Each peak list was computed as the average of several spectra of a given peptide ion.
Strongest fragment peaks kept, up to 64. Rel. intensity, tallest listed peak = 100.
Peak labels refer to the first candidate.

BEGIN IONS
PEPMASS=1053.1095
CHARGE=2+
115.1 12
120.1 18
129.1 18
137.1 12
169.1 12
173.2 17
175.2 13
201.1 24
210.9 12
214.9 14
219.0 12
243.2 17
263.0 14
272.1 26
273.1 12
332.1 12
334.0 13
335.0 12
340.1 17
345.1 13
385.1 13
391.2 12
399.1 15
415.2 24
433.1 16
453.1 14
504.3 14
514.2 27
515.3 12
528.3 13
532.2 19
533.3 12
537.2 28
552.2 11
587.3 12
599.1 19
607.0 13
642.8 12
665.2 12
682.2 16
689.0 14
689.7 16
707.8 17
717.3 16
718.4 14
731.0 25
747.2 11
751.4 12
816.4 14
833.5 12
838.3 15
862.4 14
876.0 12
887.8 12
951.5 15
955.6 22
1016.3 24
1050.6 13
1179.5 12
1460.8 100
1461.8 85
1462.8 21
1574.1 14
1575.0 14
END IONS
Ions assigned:
| m/z | ion |
|---|---|
| 175.2 | y1 |
| 537.2 | y4 |
| 751.4 | y6 |
| 838.3 | y7 |
| 951.5 | y8 |
| 1050.6 | y9 |
| 1179.5 | y10 |
| 682.2 | y12++ |
| 1460.8 | y13 |
| 731.0 | y13++ |
| 201.1 | b2 |
| 272.1 | b3 |
| 532.2 | b5 |
| 514.2 | b5-H2O |
| 173.2 | a2 |
| 391.2 | a4 |
| 504.3 | a5 |
| 120.1 | Imm-F |
| 1461.8 | y13 isotope |
Top hit: TVAFLLPAIEVLSTLPHQR
Confidence in the match: 0.99
Other candidates: none found
PTMs: none
Molecular formula: C98H161N25O26
Theoretical neutral mass: 2104.2045 Da

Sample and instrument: Sample organism: Zea mays. Tandem mass spectra were obtained by HCD. Fragment masses are of low resolution, good to about 0.5 m/z.